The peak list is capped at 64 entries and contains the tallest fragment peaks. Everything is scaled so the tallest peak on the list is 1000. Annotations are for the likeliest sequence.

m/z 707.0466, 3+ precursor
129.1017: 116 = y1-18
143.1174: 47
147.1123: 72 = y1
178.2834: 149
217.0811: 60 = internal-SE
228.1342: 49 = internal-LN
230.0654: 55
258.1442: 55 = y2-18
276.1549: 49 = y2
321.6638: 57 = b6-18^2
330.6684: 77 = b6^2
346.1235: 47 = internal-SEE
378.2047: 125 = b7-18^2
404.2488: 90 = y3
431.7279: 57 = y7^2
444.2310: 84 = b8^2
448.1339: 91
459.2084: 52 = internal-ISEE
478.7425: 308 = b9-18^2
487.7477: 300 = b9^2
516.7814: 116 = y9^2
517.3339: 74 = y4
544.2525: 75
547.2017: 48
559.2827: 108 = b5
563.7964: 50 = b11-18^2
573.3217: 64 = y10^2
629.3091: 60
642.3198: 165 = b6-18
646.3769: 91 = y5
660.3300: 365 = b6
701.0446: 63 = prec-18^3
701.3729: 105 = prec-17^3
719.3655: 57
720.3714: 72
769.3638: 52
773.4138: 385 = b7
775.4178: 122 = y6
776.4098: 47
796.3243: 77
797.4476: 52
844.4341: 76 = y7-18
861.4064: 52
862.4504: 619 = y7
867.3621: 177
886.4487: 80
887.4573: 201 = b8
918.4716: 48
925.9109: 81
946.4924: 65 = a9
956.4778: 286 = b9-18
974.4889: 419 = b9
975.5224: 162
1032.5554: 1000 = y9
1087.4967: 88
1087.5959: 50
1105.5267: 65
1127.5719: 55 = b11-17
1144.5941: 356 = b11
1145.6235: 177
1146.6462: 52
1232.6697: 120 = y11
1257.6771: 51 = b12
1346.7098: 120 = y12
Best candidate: RTTEATLNSLGISEELKEK - 0.99
Mods: none; Molecular formula: C89H155N25O34; Precursor error: +0.5 ppm; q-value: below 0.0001; Source protein: Tyrosine-protein kinase receptor UFO (AXL, P30530); Protein's organism: Homo sapiens; Order not fixed by the main ion series: R1-A5

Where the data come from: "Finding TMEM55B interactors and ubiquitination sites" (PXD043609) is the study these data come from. The sample was sourced from Homo sapiens. Experimental condition: strain: U2OS; material: cells; genotype: overexpression of TMEM55B-GFP; extract: GFP immunoprecipitation, gel bands. Proteolytic enzyme: trypsin. Instrument: Orbitrap Fusion Lumos, HCD.